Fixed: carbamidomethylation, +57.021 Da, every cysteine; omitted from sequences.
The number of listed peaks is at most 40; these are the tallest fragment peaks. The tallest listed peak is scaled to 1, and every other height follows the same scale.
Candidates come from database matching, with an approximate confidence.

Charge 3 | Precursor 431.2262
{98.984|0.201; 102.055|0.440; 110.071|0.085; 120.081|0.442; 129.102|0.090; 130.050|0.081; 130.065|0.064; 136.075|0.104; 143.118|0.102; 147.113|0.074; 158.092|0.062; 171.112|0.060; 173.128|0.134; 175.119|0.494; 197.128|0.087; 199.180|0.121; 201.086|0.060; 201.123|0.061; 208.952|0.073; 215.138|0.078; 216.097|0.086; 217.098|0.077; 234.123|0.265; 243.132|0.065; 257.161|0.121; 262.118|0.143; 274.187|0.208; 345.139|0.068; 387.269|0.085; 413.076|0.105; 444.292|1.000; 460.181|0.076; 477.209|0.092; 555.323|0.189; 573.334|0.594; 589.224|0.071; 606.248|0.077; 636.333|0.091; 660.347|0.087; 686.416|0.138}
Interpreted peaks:
- 175.119: y1
- 274.187: y2
- 387.269: y3
- 444.292: y4
- 573.334: y5
- 686.416: y6
- 262.118: b2
- 477.209: b5
- 606.248: b6
- 158.092: y1-NH3
- 257.161: y2-NH3
- 555.323: y5-H2O
- 460.181: b5-NH3
- 589.224: b6-NH3
- 234.123: a2
- 143.118: int GL-CO
- 171.112: int GL
- 201.086: int AE
- 215.138: int EL-CO
- 216.097: int SGA
- 243.132: int EL
- 345.139: int SGAE
- 102.055: imm. E
- 120.081: imm. F
Ranked matches:
  NFSGAELEGLVR (prob. 99%)
Mods: none; Chemical formula: C56H90N16O19; Monoisotopic mass: 1290.6568 Da; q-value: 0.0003; Protein match: Vesicle-fusing ATPase (Nsf, P46460); Taxon: Mus musculus; Neutral mass: 1290.657 Da

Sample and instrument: The sample comes from Mus musculus. Experimental condition: genotype: wild type. Protein digestion was performed with trypsin. Acquisition details: instrument Q Exactive Plus, fragmentation HCD.